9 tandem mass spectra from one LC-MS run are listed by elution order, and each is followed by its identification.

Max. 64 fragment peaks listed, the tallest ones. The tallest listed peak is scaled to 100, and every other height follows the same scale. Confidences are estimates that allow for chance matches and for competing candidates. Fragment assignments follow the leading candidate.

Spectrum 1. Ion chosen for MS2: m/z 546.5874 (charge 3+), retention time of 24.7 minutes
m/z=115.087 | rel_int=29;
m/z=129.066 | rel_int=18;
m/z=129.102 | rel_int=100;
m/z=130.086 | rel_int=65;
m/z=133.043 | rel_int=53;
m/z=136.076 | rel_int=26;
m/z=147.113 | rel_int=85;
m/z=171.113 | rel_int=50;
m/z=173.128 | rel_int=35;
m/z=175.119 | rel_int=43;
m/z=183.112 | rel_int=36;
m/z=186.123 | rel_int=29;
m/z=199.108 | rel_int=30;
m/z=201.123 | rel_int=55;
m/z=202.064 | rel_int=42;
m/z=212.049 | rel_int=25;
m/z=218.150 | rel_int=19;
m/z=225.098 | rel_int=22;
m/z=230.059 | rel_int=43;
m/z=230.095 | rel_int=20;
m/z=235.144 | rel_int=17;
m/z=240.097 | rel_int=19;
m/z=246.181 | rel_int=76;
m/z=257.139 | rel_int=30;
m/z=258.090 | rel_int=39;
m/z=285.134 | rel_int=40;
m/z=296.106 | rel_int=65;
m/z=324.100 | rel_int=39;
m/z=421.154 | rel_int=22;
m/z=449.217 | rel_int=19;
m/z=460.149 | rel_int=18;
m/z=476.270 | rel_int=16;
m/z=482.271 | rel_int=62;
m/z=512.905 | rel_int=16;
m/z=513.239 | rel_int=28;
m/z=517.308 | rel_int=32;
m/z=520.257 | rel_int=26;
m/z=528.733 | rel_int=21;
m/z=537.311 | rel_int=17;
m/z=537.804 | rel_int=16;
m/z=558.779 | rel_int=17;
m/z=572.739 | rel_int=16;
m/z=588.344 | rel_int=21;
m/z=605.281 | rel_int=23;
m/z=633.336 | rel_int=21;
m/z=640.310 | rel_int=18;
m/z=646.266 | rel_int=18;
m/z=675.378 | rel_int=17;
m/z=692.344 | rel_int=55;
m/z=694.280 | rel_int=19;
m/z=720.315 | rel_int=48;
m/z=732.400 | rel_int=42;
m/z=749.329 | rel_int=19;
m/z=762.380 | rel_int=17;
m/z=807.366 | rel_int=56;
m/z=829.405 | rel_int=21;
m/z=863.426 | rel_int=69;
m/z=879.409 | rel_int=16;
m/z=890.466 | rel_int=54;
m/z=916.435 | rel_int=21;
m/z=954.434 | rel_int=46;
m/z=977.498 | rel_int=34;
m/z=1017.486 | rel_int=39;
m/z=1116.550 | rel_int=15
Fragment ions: [(147.113, "y1"), (246.181, "y2"), (476.270, "y4"), (692.344, "y6"), (829.405, "y7"), (916.435, "y8"), (1017.486, "y9"), (1116.550, "y10"), (558.779, "y10 2+"), (640.310, "y11 2+"), (512.905, "y13 3+"), (199.108, "b2"), (129.102, "y1-H2O"), (130.086, "y1-NH3"), (572.739, "b10-H2O 2+"), (171.113, "a2"), (421.154, "int PC[+57.0215]Y"), (133.043, "C(cam) immonium"), (136.076, "Y immonium"), (513.239, "y13 3+ isotope")]
Suggested sequence: TPC[+57.0215]YVTSHSETEVK - confident

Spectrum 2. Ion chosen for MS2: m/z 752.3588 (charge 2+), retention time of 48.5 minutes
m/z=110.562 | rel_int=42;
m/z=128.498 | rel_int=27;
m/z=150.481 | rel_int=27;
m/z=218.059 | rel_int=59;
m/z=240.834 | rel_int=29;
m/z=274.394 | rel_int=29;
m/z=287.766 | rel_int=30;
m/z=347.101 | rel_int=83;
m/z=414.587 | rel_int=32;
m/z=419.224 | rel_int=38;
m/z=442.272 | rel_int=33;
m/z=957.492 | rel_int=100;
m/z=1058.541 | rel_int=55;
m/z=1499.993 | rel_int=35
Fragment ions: [(419.224, "y4"), (957.492, "y9"), (1058.541, "y10"), (218.059, "b2"), (347.101, "b3")]
Suggested sequence: GC[+57.0215]EVTPDVNISGQK - fairly confident

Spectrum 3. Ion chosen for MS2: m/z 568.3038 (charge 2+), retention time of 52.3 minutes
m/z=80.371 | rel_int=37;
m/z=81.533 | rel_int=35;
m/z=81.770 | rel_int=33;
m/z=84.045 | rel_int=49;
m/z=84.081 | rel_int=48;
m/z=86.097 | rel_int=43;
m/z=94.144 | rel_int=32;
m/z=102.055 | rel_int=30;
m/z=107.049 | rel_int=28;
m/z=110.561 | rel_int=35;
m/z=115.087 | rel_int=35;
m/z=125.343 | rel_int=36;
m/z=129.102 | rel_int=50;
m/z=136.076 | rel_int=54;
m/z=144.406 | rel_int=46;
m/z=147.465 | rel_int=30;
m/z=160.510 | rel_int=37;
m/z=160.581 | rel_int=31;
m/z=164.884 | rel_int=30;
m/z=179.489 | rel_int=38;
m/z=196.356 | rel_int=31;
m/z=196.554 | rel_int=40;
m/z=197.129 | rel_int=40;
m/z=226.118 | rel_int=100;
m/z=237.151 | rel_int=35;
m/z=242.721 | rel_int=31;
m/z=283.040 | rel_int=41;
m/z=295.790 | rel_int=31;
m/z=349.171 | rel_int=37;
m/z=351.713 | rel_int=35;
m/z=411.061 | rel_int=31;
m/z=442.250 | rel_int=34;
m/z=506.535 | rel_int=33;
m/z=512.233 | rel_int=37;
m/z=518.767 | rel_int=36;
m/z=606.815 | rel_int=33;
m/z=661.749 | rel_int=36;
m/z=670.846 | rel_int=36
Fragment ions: [(349.171, "y3"), (512.233, "y4"), (518.767, "y9 2+"), (197.129, "b2"), (129.102, "y1-H2O"), (84.045, "Q-NH3 immonium"), (84.081, "K-NH3 immonium"), (86.097, "L/I immonium"), (136.076, "Y immonium")]
Suggested sequence: VPQISVYSDK - fairly confident

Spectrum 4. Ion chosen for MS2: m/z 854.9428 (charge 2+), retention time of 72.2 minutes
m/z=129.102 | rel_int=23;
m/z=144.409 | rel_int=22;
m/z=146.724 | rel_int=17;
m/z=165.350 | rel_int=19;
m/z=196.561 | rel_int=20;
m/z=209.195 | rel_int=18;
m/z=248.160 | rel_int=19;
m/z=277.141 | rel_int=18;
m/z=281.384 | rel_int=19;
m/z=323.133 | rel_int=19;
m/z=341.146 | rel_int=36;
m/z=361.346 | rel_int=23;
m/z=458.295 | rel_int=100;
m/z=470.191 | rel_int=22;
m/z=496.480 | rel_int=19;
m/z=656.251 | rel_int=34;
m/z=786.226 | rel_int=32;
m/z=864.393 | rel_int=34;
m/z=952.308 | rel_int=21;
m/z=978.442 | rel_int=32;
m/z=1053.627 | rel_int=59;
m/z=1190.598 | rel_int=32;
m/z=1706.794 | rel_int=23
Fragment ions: [(248.160, "y2"), (458.295, "y4"), (1053.627, "y10"), (341.146, "b3"), (470.191, "b4"), (656.251, "b6"), (129.102, "y1-H2O"), (323.133, "b3-H2O")]
Suggested sequence: DPQEGEPGVQTIPLTK - fairly confident

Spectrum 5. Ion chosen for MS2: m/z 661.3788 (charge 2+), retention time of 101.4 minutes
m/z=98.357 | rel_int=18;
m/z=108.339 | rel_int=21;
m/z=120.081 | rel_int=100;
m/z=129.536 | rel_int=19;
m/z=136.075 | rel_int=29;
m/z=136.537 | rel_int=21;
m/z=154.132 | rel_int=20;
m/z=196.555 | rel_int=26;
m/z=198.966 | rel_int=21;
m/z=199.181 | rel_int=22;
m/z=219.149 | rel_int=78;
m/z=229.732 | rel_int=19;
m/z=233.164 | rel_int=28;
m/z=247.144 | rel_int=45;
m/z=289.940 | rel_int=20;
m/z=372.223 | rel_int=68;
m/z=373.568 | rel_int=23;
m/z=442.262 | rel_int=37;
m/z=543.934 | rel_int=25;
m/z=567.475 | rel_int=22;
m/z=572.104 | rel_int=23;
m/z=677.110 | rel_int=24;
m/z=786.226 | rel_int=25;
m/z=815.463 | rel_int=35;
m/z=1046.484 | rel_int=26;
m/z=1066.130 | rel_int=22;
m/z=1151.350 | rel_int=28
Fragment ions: [(372.223, "y3"), (815.463, "y7"), (247.144, "b2"), (219.149, "a2"), (120.081, "F immonium")]
Suggested sequence: FVFLTQTLPQK - fairly confident

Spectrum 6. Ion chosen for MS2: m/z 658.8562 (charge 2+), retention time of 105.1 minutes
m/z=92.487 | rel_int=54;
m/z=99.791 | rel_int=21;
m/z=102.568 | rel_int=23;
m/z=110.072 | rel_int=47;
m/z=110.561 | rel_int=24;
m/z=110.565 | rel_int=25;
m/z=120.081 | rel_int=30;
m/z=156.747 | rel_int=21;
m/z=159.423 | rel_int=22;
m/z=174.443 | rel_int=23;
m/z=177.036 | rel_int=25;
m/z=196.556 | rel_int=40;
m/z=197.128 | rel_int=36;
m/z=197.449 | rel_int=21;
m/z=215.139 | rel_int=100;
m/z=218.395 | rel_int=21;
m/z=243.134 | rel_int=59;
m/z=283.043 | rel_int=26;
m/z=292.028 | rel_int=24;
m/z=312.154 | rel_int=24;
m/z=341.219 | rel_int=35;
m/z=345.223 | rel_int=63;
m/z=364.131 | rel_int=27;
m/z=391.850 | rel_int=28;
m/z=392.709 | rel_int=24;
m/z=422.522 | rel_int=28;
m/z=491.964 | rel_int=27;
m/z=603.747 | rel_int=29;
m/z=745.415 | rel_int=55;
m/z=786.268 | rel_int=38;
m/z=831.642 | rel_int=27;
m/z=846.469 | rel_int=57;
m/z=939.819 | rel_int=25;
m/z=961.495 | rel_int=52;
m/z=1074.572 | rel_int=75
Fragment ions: [(345.223, "y3"), (745.415, "y7"), (846.469, "y8"), (961.495, "y9"), (1074.572, "y10"), (243.134, "b2"), (215.139, "a2")]
Suggested sequence: LELDTTALDLGR - fairly confident

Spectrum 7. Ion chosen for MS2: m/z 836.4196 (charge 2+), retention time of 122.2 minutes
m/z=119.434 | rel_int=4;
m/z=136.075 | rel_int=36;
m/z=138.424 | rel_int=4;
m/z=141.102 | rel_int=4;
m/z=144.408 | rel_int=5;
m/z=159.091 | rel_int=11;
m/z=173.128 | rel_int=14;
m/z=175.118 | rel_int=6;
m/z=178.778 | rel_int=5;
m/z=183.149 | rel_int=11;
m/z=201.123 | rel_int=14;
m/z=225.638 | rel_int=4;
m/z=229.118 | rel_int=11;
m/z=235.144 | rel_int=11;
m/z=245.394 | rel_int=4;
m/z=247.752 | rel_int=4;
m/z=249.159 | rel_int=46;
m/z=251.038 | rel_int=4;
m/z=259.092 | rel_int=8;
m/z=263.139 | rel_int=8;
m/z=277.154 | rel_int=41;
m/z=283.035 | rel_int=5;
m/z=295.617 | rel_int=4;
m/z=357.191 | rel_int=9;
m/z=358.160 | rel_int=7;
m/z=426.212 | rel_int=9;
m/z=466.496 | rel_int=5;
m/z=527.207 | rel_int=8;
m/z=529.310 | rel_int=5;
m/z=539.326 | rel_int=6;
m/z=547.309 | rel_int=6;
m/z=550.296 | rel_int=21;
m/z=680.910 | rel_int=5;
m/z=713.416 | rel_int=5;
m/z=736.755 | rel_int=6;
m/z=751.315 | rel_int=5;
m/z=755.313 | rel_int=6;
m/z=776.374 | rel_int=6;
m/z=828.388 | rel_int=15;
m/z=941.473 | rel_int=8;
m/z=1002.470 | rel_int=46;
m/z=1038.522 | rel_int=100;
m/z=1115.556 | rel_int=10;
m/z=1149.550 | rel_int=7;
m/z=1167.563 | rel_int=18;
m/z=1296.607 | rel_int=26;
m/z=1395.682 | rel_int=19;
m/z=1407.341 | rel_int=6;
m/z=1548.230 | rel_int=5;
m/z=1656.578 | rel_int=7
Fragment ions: [(175.118, "y1"), (550.296, "y4"), (828.388, "y6"), (941.473, "y7"), (1038.522, "y8"), (1167.563, "y9"), (1296.607, "y10"), (1395.682, "y11"), (277.154, "b2"), (1149.550, "y9-H2O"), (249.159, "a2"), (201.123, "int VE-CO"), (229.118, "int VE"), (235.144, "int YV-CO"), (259.092, "int EE"), (263.139, "int YV"), (358.160, "int VEE"), (136.075, "Y immonium")]
Suggested sequence: IYVEEPIYDEFVR - confident

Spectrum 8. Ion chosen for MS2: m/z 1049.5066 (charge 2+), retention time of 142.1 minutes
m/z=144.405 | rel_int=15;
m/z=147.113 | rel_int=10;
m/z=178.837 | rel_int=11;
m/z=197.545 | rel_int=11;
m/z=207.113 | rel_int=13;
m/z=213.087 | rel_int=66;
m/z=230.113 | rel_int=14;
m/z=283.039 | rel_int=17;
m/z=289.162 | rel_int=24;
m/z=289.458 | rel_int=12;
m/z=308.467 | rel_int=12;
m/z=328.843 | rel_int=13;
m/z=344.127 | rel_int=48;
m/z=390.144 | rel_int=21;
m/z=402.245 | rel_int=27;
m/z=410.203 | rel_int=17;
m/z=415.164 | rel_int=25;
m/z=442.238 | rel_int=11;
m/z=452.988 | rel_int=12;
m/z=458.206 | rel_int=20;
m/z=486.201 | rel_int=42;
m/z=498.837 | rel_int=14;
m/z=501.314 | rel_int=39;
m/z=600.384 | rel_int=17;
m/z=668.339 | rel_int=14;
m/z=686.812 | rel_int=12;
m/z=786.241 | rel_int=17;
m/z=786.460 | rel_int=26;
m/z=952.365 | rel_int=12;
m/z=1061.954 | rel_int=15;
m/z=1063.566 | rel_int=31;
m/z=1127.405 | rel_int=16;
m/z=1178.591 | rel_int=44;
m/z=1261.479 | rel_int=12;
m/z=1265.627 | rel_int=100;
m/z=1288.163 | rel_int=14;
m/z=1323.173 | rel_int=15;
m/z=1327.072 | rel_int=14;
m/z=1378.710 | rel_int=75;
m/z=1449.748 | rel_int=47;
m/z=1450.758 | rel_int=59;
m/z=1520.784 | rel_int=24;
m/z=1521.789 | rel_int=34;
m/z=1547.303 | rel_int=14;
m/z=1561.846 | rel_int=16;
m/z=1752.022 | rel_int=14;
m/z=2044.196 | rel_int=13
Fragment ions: [(289.162, "y2"), (402.245, "y3"), (501.314, "y4"), (600.384, "y5"), (786.460, "y6"), (1063.566, "y8"), (1178.591, "y9"), (1265.627, "y10"), (1378.710, "y11"), (1449.748, "y12"), (1520.784, "y13"), (207.113, "a2"), (213.087, "int PD"), (344.127, "int PDM"), (415.164, "int PDMA"), (486.201, "int PDMAA"), (1450.758, "y12 isotope"), (1521.789, "y13 isotope")]
Suggested sequence: AYPDMAALSDNYWVVINR - confident

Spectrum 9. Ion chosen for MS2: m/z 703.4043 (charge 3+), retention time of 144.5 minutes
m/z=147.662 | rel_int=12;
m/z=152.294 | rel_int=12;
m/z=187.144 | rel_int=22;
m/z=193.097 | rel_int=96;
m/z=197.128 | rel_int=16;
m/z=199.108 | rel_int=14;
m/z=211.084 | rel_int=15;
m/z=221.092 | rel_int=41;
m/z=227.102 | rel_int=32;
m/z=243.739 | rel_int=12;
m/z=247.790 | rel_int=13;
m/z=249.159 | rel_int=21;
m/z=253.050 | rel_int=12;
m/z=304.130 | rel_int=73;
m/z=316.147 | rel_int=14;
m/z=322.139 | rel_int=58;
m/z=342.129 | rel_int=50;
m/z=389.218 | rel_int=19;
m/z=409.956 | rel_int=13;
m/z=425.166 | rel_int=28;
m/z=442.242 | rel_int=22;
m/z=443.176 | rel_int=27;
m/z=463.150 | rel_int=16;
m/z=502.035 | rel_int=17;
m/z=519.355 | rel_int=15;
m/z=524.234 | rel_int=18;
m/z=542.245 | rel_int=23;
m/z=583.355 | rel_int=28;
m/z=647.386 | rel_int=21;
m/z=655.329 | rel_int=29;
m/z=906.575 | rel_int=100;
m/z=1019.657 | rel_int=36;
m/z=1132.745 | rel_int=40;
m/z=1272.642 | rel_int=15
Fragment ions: [(583.355, "y5"), (906.575, "y8"), (1019.657, "y9"), (1132.745, "y10"), (221.092, "b2"), (322.139, "b3"), (304.130, "b3-H2O"), (193.097, "a2"), (199.108, "int PE-CO"), (227.102, "int PE"), (316.147, "int DTV"), (342.129, "int PED"), (443.176, "int PEDT"), (542.245, "int PEDTV"), (647.386, "int PLLHSV"), (655.329, "int PEDTVI")]
Suggested sequence: GYTIPEDTVIIPLLHSVLK - fairly confident

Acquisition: Organism: Sparus aurata. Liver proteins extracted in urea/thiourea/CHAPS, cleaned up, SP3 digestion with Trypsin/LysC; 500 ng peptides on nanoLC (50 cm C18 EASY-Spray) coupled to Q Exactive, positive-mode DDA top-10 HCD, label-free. The sample: material: liver; trial: net handling; time: 45 days. Protease used: trypsin. Run on Q Exactive.